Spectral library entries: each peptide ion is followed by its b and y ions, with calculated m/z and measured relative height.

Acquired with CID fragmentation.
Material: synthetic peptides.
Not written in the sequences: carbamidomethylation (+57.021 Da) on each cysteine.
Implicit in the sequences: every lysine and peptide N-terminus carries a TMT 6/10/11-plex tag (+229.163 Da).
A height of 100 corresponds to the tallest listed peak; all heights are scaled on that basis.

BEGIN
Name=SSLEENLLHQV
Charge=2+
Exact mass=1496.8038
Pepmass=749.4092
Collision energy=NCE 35
peak_mz  Intensity  ion
246.145  2  y2+
317.202  2  b1+
383.204  19  y3+
496.288  4  y4+
517.318  2  b3+
609.372  2  y5+
626.840  74  b9++
646.361  7  b4+
690.870  100  b10++
723.415  4  y6+
775.404  7  b5+
852.457  2  y7+
889.446  12  b6+
1002.531  27  b7+
1115.615  81  b8+
1252.673  8  b9+
END

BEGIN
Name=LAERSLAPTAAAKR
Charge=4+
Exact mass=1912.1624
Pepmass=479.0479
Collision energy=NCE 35
peak_mz  Intensity  ion
175.119  11  y1+
315.201  9  y7+++
337.729  4  y4++
343.254  7  b1+
350.221  36  b4++
373.248  4  y5++
376.575  9  y9+++
393.737  7  b5++
414.291  11  b2+
423.772  9  y6++
450.279  9  b6++
457.619  98  y11+++
485.798  16  b7++
500.633  4  y12+++
507.816  42  y8++
524.312  4  y13+++
543.334  36  b3+
564.359  27  y9++
580.357  100  b13+++
584.848  13  b9++
607.875  58  y10++
620.367  31  b10++
655.885  18  b11++
691.404  7  b12++
699.435  4  b4+
786.467  2  b5+
END

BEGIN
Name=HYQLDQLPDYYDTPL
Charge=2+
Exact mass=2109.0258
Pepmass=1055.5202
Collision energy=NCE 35
peak_mz  Intensity  ion
330.202  2  y3+
367.229  2  b1+
445.229  1  y4+
530.292  2  b2+
564.306  4  b7++
608.293  4  y5+
612.832  2  b8++
658.351  6  b3+
751.878  12  b10++
771.435  9  b4+
833.409  17  b11++
886.462  24  b5+
890.923  60  b12++
941.446  73  b13++
983.436  28  y8+
989.973  7  b14++
1014.521  27  b6+
1096.520  3  y9+
1127.605  100  b7+
1224.657  8  b8+
1339.684  14  b9+
1502.748  13  b10+
1665.811  6  b11+
1780.838  4  b12+
1881.886  6  b13+
END

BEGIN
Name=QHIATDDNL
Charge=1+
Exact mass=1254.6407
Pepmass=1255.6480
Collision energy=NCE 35
peak_mz  Intensity  ion
358.229  3  b1+
495.288  29  b2+
608.372  48  b3+
648.284  1  y6+
679.409  30  b4+
761.368  1  y7+
780.457  13  b5+
895.484  74  b6+
898.427  24  y8+
1010.510  100  b7+
1124.553  35  b8+
END

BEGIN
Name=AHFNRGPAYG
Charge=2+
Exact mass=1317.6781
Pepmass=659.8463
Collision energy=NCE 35
peak_mz  Intensity  ion
239.103  5  y2+
301.207  22  b1+
310.140  1  y3+
367.683  2  y7++
407.193  7  y4+
428.243  23  b5++
438.266  23  b2+
441.217  5  y8++
456.754  15  b6++
464.214  20  y5+
505.280  12  b7++
509.746  14  y9++
540.799  53  b8++
585.335  48  b3+
620.315  17  y6+
622.330  100  b9++
699.378  16  b4+
734.358  11  y7+
855.479  11  b5+
881.426  24  y8+
912.500  5  b6+
1018.485  35  y9+
1080.590  2  b8+
END

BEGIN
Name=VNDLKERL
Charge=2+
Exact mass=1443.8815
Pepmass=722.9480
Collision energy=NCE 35
peak_mz  Intensity  ion
288.203  8  y2+
329.239  8  b1+
387.755  6  y4++
417.246  2  y3+
443.282  7  b2+
444.297  20  y5++
501.811  2  y6++
514.829  3  b5++
558.308  100  b3+
579.350  9  b6++
657.401  48  b7++
671.393  5  b4+
774.503  18  y4+
887.588  95  y5+
1002.615  5  y6+
1028.651  3  b5+
1116.657  17  y7+
1157.693  15  b6+
END

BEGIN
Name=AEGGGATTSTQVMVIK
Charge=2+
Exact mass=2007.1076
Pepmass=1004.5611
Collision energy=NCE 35
peak_mz  Intensity  ion
301.207  8  b1+
376.276  100  y1+
430.250  46  b2+
487.271  16  b3+
489.360  85  y2+
544.293  22  b4+
567.841  3  y8++
588.428  52  y3+
601.314  40  b5+
618.365  6  y9++
668.889  2  y10++
672.351  65  b6+
704.408  2  y11++
719.469  78  y4+
732.918  3  y12++
761.429  1  y13++
773.399  52  b7+
789.940  3  y14++
818.537  44  y5+
854.461  6  y15++
874.447  33  b8+
946.596  37  y6+
961.479  28  b9+
1047.643  35  y7+
1062.526  22  b10+
1134.675  48  y8+
1190.585  55  b11+
1235.723  50  y9+
1289.653  62  b12+
1336.771  44  y10+
1407.808  12  y11+
1420.694  62  b13+
1464.829  14  y12+
1519.762  68  b14+
1521.851  15  y13+
1578.872  41  y14+
1632.846  62  b15+
1707.915  17  y15+
END